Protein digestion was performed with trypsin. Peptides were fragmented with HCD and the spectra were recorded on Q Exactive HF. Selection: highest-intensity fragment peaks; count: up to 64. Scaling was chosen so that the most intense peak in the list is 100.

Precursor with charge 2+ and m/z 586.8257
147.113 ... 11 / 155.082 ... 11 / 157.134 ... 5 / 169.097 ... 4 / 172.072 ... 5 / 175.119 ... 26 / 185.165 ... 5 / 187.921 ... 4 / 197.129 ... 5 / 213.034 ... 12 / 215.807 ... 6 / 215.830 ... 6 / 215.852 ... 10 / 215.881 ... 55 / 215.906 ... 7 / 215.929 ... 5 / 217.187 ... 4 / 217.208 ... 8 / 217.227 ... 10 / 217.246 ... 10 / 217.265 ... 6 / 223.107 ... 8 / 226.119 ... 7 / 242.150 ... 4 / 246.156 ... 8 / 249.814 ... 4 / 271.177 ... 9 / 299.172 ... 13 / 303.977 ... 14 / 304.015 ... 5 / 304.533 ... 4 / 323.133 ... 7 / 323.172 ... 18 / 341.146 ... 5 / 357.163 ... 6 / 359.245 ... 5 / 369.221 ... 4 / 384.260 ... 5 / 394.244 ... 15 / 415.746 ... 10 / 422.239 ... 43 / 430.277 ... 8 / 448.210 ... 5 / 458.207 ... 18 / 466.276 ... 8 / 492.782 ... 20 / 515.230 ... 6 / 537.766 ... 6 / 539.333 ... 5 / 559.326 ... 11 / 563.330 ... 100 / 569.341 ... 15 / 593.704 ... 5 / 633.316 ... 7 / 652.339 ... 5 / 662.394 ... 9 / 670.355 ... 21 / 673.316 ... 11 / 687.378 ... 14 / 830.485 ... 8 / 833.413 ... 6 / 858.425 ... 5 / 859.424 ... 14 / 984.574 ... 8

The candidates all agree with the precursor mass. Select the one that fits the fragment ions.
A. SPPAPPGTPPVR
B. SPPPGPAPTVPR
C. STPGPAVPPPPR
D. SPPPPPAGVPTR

Answer: C

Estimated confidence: secure
Ions assigned: 563.330 = y5+ | 422.239 = int PGPAV | 175.119 = y1+ | 492.782 = y10++ | 323.172 = int PGPA | 415.746 = y8++ | 662.394 = y6+ | 830.485 = y8+ | 466.276 = y4+ | 226.119 = int GPA | 369.221 = y3+